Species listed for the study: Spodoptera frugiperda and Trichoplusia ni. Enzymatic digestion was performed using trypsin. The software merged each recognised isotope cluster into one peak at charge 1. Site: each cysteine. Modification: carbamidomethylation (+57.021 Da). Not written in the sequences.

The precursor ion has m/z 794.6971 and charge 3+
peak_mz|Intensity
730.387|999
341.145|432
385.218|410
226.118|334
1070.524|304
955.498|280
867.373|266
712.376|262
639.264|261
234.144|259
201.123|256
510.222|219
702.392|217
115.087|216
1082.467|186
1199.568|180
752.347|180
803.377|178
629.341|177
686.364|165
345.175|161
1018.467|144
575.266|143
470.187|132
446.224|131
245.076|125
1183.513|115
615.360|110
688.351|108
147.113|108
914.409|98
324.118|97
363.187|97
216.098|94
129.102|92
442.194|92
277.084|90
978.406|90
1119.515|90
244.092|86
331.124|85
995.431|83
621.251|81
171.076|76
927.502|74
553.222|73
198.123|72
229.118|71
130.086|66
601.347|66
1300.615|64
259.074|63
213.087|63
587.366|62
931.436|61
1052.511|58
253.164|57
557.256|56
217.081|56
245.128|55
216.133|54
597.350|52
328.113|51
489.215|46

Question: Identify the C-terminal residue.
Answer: Lysine, K.

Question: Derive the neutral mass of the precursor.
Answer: 2381.069 Da, i.e. (m/z − 1.00728) × 3.

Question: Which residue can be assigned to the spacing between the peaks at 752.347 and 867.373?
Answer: Here the gap is 115.026, a match for aspartate (D) with its residue mass of 115.027.

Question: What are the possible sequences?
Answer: DIRPFTPQDETSQDIEM(+15.99)ESK
Reliability: 0.99

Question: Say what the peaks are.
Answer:
- y(1)-H2O, 129.102
- y(1)-NH3, 130.086
- y(1), 147.113
- internal PQ-CO, 198.123
- a(2), 201.123
- internal SQ, 216.098
- y(2)-H2O, 216.133
- internal ES, 217.081
- internal PQ, 226.118
- b(2), 229.118
- y(2), 234.144
- internal QD, 244.092
- internal DE, 245.076
- internal PF, 245.128
- internal EM(+15.99)-H2O, 259.074
- internal EM(+15.99), 277.084
- internal SQD, 331.124
- internal PQD, 341.145
- y(3)-H2O, 345.175
- y(3), 363.187
- b(3), 385.218
- internal TPQD, 442.194
- y(4)-CH4SO, 446.224
- internal PQDE, 470.187
- y(8)-H2O++, 489.215
- y(4), 510.222
- y(5)-CH4SO, 575.266
- a(5), 601.347
- y(5)-H2O, 621.251
- b(5), 629.341
- y(5), 639.264
- y(6)-CH4SO, 688.351
- a(6), 702.392
- b(6)-H2O, 712.376
- b(6), 730.387
- y(6), 752.347
- y(7)-CH4SO, 803.377
- y(7), 867.373
- a(8), 927.502
- y(8)-CH4SO, 931.436
- b(8), 955.498
- y(8)-NH3, 978.406
- y(8), 995.431
- y(9)-CH4SO, 1018.467
- b(9)-H2O, 1052.511
- b(9), 1070.524
- y(9), 1082.467
- y(10)-CH4SO, 1119.515
- y(10), 1183.513
- b(10), 1199.568
- b(11), 1300.615

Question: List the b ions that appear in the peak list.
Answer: b2, b3, b5, b6, b8, b9, b10 and b11.